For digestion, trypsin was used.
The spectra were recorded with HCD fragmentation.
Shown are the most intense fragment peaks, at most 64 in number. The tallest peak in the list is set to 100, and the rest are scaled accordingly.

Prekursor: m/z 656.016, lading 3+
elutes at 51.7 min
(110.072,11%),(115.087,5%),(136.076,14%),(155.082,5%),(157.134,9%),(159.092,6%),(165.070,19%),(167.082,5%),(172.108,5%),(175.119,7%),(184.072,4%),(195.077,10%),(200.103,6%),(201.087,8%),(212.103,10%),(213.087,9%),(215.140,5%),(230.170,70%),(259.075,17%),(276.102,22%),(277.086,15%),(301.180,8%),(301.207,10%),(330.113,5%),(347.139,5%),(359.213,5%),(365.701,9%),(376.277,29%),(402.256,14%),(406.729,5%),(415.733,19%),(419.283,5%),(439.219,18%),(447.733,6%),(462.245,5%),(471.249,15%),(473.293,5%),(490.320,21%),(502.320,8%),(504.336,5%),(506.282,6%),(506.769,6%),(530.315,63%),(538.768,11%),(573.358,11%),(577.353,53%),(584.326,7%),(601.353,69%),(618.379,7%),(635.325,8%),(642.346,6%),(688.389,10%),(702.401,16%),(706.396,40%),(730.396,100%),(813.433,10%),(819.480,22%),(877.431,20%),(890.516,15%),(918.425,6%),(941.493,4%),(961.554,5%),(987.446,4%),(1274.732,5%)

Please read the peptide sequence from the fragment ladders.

The precursor ion (m/z 656.016, charge 3+) has a neutral mass of 1965.026 Da.

The y series is read from the C-terminus and starts from water plus a proton (19.018):
y1 376.277: +357.259 = K(+229.16)
y2 490.320: +114.043 = N
y3 577.353: +87.033 = S
y4 706.396: +129.043 = E
y5 819.480: +113.084 = L/I
y6 890.516: +71.036 = A
y7 961.554: +71.038 = A
Delta (MH+ - last y): 1004.48 = an unassigned stretch

b ions: N-terminus first, starting mass one proton (1.007):
b1 301.207: +300.200 = A with the terminal +229.16
b2 402.256: +101.049 = T
b3 530.315: +128.059 = Q
b4 601.353: +71.038 = A
b5 730.396: +129.043 = E
b6 877.431: +147.035 = M(+15.99)

The complement of y 961.554 lies 128.06 from b 877.431: Q

The matching sequence is [TMT6plex]-ATQAEM[Oxidation]QAALESNK[TMT6plex], which has a calculated mass of 1965.024 Da. The steps do not tell L from I, so the letters chosen there are not shown by the ladders.

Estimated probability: 99%
Annotated peaks:
- 376.28: y1
- 490.32: y2
- 577.35: y3
- 706.40: y4
- 819.48: y5
- 890.52: y6
- 961.55: y7
- 301.21: b1
- 402.26: b2
- 530.32: b3
- 601.35: b4
- 730.40: b5
- 877.43: b6
- 473.29: y2-NH3
- 688.39: y4-H2O
- 584.33: b4-NH3
- 813.43: b6-CH4SO
- 941.49: b7-CH4SO
- 502.32: a3
- 573.36: a4
- 702.40: a5
- 172.11: int. QA-CO
- 200.10: int. QA
- 201.09: int. AE
- 259.08: int. EM[Oxidation]-H2O
- 276.10: int. M[Oxidation]Q
- 277.09: int. EM[Oxidation]
- 347.14: int. M[Oxidation]QA
- 230.17: whole tag